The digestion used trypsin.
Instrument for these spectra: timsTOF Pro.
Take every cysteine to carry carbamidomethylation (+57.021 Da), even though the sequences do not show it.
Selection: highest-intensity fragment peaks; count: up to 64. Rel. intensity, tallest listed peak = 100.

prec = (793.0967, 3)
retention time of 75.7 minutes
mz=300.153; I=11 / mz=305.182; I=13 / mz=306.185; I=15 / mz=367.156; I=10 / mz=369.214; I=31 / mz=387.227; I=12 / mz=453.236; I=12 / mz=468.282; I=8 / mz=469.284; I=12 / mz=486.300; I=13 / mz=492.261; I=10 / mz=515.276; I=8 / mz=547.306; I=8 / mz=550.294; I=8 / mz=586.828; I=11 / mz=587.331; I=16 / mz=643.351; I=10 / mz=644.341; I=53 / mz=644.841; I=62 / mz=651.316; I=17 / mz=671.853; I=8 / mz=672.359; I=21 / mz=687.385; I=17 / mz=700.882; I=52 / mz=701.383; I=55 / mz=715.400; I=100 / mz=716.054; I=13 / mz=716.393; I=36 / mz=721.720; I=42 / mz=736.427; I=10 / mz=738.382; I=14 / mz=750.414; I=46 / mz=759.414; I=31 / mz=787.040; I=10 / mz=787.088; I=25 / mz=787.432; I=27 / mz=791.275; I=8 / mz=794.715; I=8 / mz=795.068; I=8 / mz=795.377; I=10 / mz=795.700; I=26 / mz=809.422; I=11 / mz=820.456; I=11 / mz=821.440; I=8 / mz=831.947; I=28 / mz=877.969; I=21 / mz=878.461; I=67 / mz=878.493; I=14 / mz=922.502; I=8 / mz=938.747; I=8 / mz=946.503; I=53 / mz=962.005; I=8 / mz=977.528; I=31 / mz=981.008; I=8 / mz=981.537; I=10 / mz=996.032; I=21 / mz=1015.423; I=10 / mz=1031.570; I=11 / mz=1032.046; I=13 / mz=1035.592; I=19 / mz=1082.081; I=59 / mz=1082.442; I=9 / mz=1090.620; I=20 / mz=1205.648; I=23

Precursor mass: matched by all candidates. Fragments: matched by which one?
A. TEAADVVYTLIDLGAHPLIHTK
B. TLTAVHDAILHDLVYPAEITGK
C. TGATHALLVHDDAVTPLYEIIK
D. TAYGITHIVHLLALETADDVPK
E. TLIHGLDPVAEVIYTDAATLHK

Candidate B.

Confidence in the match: confident, 99%
Annotated peaks:
ion	m/z
y3	305.182
b4-H2O	369.214
b4	387.227
b5-H2O	468.282
b5	486.300
y5	547.306
b11(2+)	586.828
b12(2+)	644.341
b12(2+) iso1	644.841
y12(2+)	671.853
b13(2+)	700.882
b13(2+) iso1	701.383
y7	715.400
y20(3+)	721.720
b7	738.382
b14(2+)	750.414
y21(3+)	759.414
parent-H2O(3+)	787.088
parent-NH3(3+)	787.432
b8	809.422
y15(2+)	820.456
b15(2+)	831.947
y16(2+)	877.969
y8	878.461
b9	922.502
y17(2+)	946.503
y9	977.528
y18(2+)	996.032
y19(2+)	1031.570
b10	1035.592
y20(2+)	1082.081
y10	1090.620
y11	1205.648